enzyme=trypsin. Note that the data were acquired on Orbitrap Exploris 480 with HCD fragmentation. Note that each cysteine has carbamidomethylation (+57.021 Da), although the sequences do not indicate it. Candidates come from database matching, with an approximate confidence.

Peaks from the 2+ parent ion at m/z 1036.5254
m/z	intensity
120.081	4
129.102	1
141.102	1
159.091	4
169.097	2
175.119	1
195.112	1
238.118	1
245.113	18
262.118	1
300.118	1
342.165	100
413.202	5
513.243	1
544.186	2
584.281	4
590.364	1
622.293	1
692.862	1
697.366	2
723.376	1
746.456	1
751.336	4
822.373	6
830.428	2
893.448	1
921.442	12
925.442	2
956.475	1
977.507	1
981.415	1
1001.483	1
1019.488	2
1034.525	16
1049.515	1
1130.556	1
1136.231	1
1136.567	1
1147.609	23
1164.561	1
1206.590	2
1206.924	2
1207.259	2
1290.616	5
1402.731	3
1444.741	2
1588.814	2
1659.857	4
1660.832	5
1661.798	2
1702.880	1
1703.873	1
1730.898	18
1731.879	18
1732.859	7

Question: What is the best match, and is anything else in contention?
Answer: AVDAQHEAVILPSAWAAPPE
Reliability: almost certain, 99%

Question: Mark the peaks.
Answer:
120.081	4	?
129.102	1	?
141.102	1	int. AP-CO
159.091	4	imm. W
169.097	2	int. AP
175.119	1	?
195.112	1	int. PP
238.118	1	?
245.113	18	y2+
262.118	1	?
300.118	1	?
342.165	100	y3+
413.202	5	y4+
513.243	1	int. PSAWA
544.186	2	?
584.281	4	int. PSAWAA
590.364	1	?
622.293	1	b6+
692.862	1	b14-H2O++
697.366	2	?
723.376	1	?
746.456	1	?
751.336	4	b7+
822.373	6	b8+
830.428	2	b16++
893.448	1	a9+
921.442	12	b9+
925.442	2	y9+
956.475	1	?
977.507	1	?
981.415	1	?
1001.483	1	?
1019.488	2	?
1034.525	16	b10+
1049.515	1	?
1130.556	1	?
1136.231	1	?
1136.567	1	?
1147.609	23	b11+
1164.561	1	?
1206.590	2	?
1206.924	2	?
1207.259	2	?
1290.616	5	?
1402.731	3	b14+
1444.741	2	?
1588.814	2	b15+
1659.857	4	b16+
1660.832	5	?
1661.798	2	?
1702.880	1	a17+
1703.873	1	a17+ 13C
1730.898	18	b17+
1731.879	18	?
1732.859	7	?